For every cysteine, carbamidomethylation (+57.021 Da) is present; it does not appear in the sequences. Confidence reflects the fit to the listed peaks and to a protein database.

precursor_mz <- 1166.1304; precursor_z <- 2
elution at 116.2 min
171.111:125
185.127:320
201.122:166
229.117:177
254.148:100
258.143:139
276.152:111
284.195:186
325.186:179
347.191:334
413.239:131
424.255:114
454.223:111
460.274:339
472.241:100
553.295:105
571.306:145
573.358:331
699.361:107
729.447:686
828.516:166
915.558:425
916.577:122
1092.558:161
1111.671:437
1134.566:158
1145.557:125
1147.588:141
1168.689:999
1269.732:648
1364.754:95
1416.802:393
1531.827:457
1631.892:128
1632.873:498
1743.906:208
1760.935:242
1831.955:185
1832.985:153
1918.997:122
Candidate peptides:
#1 LAVESAQTN[+0.9840]FTGPVSVGVLLAEK	99%
Mods: deamidation on N9; Calculated mass: 2330.2369 Da; Precursor mass error: +4.0 ppm; Share of listed intensity explained: 80%; Observed mass: 2330.246 Da; Order not fixed by the main ion series: L1-A2, P13-S15, G17-V18, E22-K23
Explained peaks:
276.152,y2 +EK
347.191,y3 +A
460.274,y4 +L
573.358,y5 +L
729.447,y7 +GV
828.516,y8 +V
1111.671,y11 +PVS
1168.689,y12 +G
1269.732,y13 +T
1416.802,y14 +F
1531.827,y15 +N[+0.9840]
1632.873,y16 +T
1760.935,y17 +Q
1831.955,y18 +A
1918.997,y19 +S
185.127,b2 +LA
284.195,b3 +V
413.239,b4 +E
571.306,b6 +SA
699.361,b7 +Q
258.143,y2-H2O
1743.906,y17-NH3
553.295,b6-H2O
171.111,int. AV
201.122,int. VE-CO
229.117,int. VE
254.148,int. GPV

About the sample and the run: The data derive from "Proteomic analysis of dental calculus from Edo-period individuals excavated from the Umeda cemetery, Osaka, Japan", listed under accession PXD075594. Conditions of this sample: organism: Homo sapiens; material: dental calculus (archaeological). Digestion protease: trypsin. Acquisition: HCD on Q Exactive Plus.